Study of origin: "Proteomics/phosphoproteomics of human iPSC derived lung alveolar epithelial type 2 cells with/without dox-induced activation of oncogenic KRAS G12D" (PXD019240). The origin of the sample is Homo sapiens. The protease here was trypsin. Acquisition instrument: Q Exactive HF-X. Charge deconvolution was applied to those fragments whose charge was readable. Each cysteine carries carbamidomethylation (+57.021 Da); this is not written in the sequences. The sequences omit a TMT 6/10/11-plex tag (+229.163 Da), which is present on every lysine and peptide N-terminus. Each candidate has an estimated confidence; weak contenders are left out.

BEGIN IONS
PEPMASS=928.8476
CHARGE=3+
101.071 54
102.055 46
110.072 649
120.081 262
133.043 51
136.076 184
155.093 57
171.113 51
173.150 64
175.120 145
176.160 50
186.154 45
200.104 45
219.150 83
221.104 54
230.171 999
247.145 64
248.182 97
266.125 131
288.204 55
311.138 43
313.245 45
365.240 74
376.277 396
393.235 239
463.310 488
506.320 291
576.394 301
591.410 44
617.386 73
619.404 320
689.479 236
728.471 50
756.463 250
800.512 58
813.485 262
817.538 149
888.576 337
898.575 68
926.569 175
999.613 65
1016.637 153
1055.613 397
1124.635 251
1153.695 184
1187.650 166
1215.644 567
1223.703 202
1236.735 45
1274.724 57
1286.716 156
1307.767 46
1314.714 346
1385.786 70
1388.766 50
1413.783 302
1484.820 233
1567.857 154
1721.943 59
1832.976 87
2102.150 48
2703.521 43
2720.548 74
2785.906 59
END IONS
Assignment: YLLHGLECVVAM[Oxidation]HQAQLISK (secure, 99%)
Theoretical neutral mass: 2783.5232 Da; Intensity explained: 82%; Cleavages seen: 19 of 19; Organism: Homo sapiens; Neutral mass: 2783.521 Da; Order taken from the database: none
Interpreted peaks: {"230.17": "whole tag", "110.07": "immonium H", "1215.64": "b8", "463.31": "y2", "1055.61": "b7", "376.28": "y1", "1314.71": "b9", "888.58": "y6", "619.40": "b3", "1413.78": "b10", "576.39": "y3", "506.32": "b2", "813.49": "b5", "756.46": "b4", "393.24": "b1", "689.48": "y4", "1484.82": "b11", "136.08": "immonium Y", "1153.70": "y8", "926.57": "b6", "1187.65": "y19-H2O++", "1286.72": "a9", "1567.86": "b12-CH4SO", "1016.64": "y7", "817.54": "y5", "266.13": "internal HQ", "1832.98": "b14-CH4SO", "365.24": "a1", "1385.79": "a10", "898.58": "a6", "999.61": "y7-NH3", "800.51": "y5-NH3", "101.07": "immonium Q", "171.11": "internal GL", "133.04": "immonium C(cam)", "728.47": "a4", "2102.15": "y17-CH4SO", "102.06": "immonium E", "1307.77": "y10-CH4SO", "200.10": "internal QA", "1236.74": "y9-CH4SO", "591.41": "a3"}